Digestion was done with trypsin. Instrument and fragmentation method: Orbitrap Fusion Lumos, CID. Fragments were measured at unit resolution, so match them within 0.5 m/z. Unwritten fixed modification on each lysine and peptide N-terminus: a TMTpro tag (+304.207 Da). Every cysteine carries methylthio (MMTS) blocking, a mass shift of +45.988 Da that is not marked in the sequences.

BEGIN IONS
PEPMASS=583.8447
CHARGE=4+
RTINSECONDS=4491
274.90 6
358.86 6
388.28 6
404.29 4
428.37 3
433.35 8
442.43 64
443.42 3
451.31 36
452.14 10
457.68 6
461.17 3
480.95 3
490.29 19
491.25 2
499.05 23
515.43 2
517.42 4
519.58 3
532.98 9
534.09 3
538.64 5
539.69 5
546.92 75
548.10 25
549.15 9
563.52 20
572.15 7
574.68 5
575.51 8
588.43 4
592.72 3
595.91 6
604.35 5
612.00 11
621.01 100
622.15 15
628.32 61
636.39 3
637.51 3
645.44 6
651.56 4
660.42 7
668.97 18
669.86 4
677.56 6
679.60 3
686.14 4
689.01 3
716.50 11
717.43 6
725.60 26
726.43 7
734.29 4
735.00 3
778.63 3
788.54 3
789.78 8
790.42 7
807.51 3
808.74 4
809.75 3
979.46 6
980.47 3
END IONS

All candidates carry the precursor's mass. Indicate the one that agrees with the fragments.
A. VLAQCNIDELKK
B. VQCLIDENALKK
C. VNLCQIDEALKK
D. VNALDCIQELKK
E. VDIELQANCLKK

A
Matched b and y fragment ions: 15 for A, 5 for B, 5 for C, 5 for D and 5 for E.

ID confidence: confident
Ion assignments: 404.29 b1 | 442.43 y2 2+ | 451.31 y1 | 452.14 y1 M+1 | 490.29 b6 2+ or y7 3+ | 499.05 y3 2+ | 517.42 b2 | 546.92 b7 2+ | 563.52 y4 2+ | 588.43 b3 | 621.01 y5 2+ | 677.56 y6 2+ | 716.50 b4 | 717.43 b4 M+1 | 725.60 b10 2+ or y7-H2O 2+ | 979.46 b6 | 980.47 b6 M+1